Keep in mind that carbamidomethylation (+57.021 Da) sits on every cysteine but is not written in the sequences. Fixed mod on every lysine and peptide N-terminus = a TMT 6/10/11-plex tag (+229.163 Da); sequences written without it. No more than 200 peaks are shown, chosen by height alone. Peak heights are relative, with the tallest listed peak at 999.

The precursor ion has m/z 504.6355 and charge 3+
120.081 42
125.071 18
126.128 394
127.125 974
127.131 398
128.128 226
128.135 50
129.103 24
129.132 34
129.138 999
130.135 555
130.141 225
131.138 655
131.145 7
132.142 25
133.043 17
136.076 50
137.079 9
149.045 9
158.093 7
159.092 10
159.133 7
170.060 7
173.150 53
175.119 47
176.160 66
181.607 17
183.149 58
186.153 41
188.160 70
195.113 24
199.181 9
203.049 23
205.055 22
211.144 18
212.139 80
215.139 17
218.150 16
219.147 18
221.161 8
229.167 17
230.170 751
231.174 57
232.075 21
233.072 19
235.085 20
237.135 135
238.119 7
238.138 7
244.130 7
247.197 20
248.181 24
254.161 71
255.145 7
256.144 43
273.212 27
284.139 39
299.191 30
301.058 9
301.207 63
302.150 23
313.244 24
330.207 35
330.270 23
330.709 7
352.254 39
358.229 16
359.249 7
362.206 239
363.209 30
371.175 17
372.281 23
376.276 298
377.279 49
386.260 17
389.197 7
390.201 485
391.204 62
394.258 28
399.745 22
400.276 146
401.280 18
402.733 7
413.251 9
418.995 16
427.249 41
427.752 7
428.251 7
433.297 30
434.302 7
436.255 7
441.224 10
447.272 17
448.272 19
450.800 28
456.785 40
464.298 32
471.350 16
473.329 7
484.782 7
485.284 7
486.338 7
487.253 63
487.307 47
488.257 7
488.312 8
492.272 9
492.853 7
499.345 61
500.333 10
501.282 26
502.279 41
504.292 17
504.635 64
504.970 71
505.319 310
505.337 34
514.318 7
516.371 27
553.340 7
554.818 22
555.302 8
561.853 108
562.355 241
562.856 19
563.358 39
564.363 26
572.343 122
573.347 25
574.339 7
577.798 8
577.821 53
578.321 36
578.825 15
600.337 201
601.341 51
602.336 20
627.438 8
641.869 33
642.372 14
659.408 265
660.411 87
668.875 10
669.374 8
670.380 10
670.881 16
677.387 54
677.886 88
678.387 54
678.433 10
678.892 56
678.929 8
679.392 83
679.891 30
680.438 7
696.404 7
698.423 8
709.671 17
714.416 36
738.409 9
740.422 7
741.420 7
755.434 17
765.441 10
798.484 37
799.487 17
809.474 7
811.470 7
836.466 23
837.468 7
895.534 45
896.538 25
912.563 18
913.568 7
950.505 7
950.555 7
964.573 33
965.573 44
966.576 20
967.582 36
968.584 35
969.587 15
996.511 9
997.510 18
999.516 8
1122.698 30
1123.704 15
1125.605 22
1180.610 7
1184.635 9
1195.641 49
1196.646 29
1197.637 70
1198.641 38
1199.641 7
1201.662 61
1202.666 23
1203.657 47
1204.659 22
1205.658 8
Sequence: CPLPRPWK [99%]
Calculated monoisotopic mass: 1510.8848 Da
Precursor mass error: -0.1 ppm
Matched intensity: 70%
Bond coverage: 6 of 7
From protein: Fructose-bisphosphate aldolase B (Aldob, Q91Y97)
Residues: 290-297
Species: Mus musculus
Order taken from the database: P4-R5
Peak labels:
reporter ion	126.128
reporter ion	127.125
reporter ion	127.131
reporter ion	128.128
reporter ion	128.135
reporter ion	129.132
reporter ion	129.138
reporter ion	130.135
reporter ion	130.141
reporter ion	131.138
reporter ion	131.145
reporter ion+i	132.142
immonium C(cam)	133.043
immonium W	159.092
internal PL-CO	183.149
internal PL	211.144
intact tag	230.170
intact tag+i	231.174
internal PR	254.161
internal PW-CO	256.144
internal PW	284.139
y3²⁺	330.207
y3²⁺+i	330.709
y1-NH3	359.249
a1	362.206
a1+i	363.209
y1	376.276
y1+i	377.279
b1	390.201
b1+i	391.204
y4-NH3²⁺	399.745
b5²⁺	427.249
b5²⁺+i	427.752
b5²⁺+2i	428.251
y5-NH3²⁺	448.272
y5²⁺	456.785
internal PLPR	464.298
b2	487.253
b2+i	488.257
precursor³⁺	504.635
precursor³⁺+i	504.970
y7-NH3²⁺	553.340
y7²⁺	561.853
y2	562.355
y2+i	563.358
y2+2i	564.363
a3	572.343
a3+i	573.347
b3	600.337
b3+i	601.341
y3	659.408
y3+i	660.411
y4-NH3	798.484
y4-NH3+i	799.487
b5-NH3	836.466
b5-NH3+i	837.468
y5-NH3	895.534
y5-NH3+i	896.538
y5	912.563
y5+i	913.568
y7	1122.698
y7+i	1123.704

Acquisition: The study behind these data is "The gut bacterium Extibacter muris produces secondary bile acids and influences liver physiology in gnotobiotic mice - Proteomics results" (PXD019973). The biological material was derived from Mus musculus. Sample details: material: liver. Proteolysis: trypsin. Analysis was carried out on Q Exactive HF.